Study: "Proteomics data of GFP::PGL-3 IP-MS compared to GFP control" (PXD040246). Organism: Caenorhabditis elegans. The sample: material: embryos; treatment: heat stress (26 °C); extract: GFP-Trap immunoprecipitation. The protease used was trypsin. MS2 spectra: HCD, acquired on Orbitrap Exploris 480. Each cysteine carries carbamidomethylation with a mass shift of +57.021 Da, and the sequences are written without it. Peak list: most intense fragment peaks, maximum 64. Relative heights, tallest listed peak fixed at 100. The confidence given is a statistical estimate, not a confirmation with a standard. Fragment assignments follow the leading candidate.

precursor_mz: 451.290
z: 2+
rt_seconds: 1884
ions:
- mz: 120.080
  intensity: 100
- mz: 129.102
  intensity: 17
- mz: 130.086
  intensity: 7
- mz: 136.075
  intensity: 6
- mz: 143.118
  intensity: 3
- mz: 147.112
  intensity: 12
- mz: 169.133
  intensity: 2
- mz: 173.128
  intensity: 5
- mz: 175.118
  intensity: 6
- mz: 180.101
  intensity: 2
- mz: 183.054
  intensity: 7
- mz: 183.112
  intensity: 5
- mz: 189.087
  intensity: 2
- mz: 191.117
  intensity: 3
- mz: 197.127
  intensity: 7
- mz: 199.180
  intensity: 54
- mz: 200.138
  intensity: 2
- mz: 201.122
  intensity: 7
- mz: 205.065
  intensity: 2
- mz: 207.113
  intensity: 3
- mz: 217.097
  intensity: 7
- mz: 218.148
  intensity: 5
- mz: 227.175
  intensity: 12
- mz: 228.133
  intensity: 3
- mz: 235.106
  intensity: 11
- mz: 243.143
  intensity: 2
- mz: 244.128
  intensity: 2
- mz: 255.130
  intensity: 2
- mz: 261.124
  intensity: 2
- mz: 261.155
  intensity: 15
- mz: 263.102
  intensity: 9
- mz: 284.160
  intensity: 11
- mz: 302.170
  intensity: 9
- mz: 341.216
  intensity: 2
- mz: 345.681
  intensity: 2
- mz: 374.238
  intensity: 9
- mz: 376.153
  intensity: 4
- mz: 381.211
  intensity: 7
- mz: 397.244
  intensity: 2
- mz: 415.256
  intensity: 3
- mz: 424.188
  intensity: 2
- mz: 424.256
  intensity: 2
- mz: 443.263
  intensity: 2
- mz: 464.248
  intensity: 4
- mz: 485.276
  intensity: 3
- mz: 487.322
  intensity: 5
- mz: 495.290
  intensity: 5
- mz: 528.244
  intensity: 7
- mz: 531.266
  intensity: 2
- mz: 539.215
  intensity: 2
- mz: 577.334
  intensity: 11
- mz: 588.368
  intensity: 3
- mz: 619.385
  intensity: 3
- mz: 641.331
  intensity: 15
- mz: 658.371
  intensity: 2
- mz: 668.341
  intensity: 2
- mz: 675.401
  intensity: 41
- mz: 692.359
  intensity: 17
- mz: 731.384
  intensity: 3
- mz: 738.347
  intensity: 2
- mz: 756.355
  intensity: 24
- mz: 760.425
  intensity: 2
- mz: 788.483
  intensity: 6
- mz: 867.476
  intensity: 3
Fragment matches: [(147.112, "y1"), (261.155, "y2"), (374.238, "y3"), (487.322, "y4"), (588.368, "y5"), (675.401, "y6"), (788.483, "y7"), (227.175, "b2"), (415.256, "b4"), (129.102, "y1-H2O"), (130.086, "y1-NH3"), (243.143, "y2-H2O"), (244.128, "y2-NH3"), (658.371, "y6-NH3"), (397.244, "b4-H2O"), (199.180, "a2"), (284.160, "int IST-H2O"), (302.170, "int IST"), (341.216, "int IIN")]
Best match: LISTIINK, 99%
Mods: none; Chemical formula: C41H76N10O12; Calculated mass: 900.5644 Da; Intensity explained: 40%; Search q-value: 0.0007; Species: Caenorhabditis elegans; Neutral mass: 900.565 Da; Order not shown by the fragments: none